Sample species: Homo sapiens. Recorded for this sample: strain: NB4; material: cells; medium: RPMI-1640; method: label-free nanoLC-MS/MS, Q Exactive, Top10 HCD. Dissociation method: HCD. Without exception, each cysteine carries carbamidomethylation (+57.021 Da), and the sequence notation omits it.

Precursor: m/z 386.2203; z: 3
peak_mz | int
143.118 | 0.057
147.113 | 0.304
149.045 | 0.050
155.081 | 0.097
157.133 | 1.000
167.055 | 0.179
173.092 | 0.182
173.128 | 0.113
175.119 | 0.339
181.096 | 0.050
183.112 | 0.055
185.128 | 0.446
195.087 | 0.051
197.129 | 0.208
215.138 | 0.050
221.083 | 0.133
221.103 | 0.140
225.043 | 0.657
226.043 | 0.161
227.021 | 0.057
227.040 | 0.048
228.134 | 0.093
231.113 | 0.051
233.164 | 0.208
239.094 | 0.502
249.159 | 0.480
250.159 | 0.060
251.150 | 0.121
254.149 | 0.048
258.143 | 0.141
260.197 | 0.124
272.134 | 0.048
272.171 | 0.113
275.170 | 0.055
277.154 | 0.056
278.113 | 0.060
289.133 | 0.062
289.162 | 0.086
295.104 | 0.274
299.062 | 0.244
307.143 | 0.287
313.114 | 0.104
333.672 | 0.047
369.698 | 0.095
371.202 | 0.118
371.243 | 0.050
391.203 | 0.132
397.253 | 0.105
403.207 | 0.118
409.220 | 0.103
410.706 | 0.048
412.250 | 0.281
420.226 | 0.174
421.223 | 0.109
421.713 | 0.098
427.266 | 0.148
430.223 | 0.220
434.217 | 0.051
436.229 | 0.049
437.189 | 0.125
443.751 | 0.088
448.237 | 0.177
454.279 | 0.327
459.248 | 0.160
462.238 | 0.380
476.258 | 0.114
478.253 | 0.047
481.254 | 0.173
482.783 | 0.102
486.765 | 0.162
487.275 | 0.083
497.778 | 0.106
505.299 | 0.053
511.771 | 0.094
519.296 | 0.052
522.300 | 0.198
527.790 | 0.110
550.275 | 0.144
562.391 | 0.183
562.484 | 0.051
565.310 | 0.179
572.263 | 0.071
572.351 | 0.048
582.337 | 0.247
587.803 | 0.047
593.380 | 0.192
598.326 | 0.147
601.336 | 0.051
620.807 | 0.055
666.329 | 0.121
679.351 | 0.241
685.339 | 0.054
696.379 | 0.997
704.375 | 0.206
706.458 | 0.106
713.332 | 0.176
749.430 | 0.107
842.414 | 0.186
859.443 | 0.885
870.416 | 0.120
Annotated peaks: 147.113 = y1, 260.197 = y2, 397.253 = y3, 454.279 = y4, 582.337 = y5, 696.379 = y6, 859.443 = y7, 430.223 = y7^2, 486.765 = y8^2, 185.128 = b2, 565.310 = y5-17, 679.351 = y6-17, 842.414 = y7-17, 421.713 = y7-17^2, 478.253 = y8-17^2, 157.133 = a2, 436.229 = int. QGHI, 437.189 = int. NQGH, 462.238 = int. ALYN
Leading candidate: LALYNQGHIK [0.99]
Formula: C53H85N15O14
Theoretical neutral mass: 1155.6400 Da
Precursor mass error: -0.8 ppm
Share of listed intensity explained: 37%
Residues the ladder does not order: L1-A2